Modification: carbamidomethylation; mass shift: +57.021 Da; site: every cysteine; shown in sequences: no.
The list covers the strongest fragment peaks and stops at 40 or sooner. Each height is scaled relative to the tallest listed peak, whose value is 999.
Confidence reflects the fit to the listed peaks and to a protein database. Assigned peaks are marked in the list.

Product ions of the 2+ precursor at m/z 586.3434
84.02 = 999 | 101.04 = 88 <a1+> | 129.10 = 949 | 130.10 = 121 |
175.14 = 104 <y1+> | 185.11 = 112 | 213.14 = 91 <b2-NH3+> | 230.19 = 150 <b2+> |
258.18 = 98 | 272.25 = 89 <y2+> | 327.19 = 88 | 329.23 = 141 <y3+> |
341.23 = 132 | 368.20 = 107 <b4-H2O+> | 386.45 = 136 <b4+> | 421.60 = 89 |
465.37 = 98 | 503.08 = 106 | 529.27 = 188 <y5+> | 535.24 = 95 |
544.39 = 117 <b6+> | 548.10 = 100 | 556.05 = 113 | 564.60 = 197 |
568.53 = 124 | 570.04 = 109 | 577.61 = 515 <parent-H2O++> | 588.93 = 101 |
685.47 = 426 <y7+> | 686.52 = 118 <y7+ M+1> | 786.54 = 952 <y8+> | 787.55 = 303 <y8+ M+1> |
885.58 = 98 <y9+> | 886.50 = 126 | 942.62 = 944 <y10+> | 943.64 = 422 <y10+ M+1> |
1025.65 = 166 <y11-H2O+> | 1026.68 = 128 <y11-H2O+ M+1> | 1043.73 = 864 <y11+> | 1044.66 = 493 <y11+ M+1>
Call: KTGVTGVTVGPR
Confidence in the match: 0.99
Modifications: none
Chemical formula: C50H90N16O16
Calculated monoisotopic mass: 1170.6721 Da
Explained intensity: 64%
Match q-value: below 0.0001
Source protein: Micronemal protein 4 (MIC4, Q9XZH7)
Location: 366-377
Organism: Toxoplasma gondii

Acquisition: The sample was prepared from Toxoplasma gondii. Proteins were cut into peptides with trypsin. The peptides were measured on Orbitrap Eclipse. Fragment m/z values are accurate only to about 0.5.